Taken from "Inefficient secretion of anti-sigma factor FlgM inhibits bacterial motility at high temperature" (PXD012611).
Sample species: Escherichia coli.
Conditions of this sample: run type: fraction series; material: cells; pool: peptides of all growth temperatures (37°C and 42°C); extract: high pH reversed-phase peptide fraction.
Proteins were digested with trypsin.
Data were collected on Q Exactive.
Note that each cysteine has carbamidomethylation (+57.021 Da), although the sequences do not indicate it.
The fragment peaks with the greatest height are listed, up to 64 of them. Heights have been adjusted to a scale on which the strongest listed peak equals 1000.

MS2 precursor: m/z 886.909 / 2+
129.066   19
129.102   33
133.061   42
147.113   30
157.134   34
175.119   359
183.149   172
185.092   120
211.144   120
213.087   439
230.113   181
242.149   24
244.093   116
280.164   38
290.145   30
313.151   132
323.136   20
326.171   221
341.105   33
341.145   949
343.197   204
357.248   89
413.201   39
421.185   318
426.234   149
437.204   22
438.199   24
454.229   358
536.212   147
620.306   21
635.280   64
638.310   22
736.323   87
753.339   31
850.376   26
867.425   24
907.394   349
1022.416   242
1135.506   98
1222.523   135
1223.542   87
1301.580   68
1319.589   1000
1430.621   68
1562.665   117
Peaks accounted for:
| m/z | ion |
|---|---|
| 175.119 | y1 +R |
| 290.145 | y2 +D |
| 421.185 | y3 +M |
| 536.212 | y4 +D |
| 635.280 | y5 +V |
| 736.323 | y6 +T |
| 850.376 | y7 +N |
| 907.394 | y8 +G |
| 1022.416 | y9 +D |
| 1135.506 | y10 +L |
| 1222.523 | y11 +S |
| 1319.589 | y12 +P |
| 1562.665 | y14 +DQ |
| 211.144 | b2 +IP |
| 326.171 | b3 +D |
| 454.229 | b4 +Q |
| 638.310 | b6 +PS |
| 1301.580 | y12-H2O |
| 1430.621 | y13-NH3 |
| 437.204 | b4-NH3 |
| 620.306 | b6-H2O |
| 183.149 | a2 |
| 426.234 | a4 |
| 185.092 | int PS |
| 213.087 | int PD |
| 244.093 | int DQ |
| 313.151 | int QPS |
| 341.145 | int PDQ |
| 413.201 | int PSLD |
| 438.199 | int PDQP |
ID: IPDQPSLDGNTVDMDR [very high]
Mods: none
Molecular formula: C72H117N21O29S
Calculated mass: 1771.8047 Da
Cleavages seen: 14 of 15
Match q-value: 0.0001
Species: Escherichia coli
Order not fixed by the main ion series: I1-P2